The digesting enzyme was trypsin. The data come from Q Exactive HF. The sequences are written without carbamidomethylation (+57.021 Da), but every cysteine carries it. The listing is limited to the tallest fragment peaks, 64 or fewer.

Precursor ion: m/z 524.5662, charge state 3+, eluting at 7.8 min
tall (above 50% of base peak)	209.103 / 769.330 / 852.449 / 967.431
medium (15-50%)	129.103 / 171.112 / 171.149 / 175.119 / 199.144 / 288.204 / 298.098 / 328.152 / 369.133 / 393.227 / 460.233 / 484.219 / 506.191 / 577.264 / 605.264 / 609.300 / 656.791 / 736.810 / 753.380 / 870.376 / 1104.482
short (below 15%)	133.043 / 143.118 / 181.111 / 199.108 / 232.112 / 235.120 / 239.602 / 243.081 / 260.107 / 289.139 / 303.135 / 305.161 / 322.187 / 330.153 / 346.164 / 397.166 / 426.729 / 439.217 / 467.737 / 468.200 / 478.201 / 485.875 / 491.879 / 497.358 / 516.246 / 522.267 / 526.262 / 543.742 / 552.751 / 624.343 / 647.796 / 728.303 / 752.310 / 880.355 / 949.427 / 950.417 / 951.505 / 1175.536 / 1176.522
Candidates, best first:
1) VCHAHPTCSEAFR: confident, 99%
PTMs: only the fixed ones
Molecular formula: C65H98N22O20S2
Cleavages seen: 12 of 12
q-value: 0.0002
Fragment assignments:
  175.119 y1
  322.187 y2
  393.227 y3
  522.267 y4
  609.300 y5
  769.330 y6
  870.376 y7
  967.431 y8
  484.219 y8++
  1104.482 y9
  552.751 y9++
  1175.536 y10
  656.791 y11++
  736.810 y12++
  260.107 b2
  397.166 b3
  468.200 b4
  605.264 b5
  303.135 b5++
  305.161 y2-NH3
  752.310 y6-NH3
  949.427 y8-H2O
  950.417 y8-NH3
  543.742 y9-H2O++
  647.796 y11-H2O++
  728.303 y12-NH3++
  232.112 a2
  577.264 a5
  171.112 int. PT-CO
  199.108 int. PT
  209.103 int. HA
  235.120 int. HP
  298.098 int. CH
  346.164 int. HAH
  369.133 int. CHA
  506.191 int. CHAH
  133.043 immonium C(cam)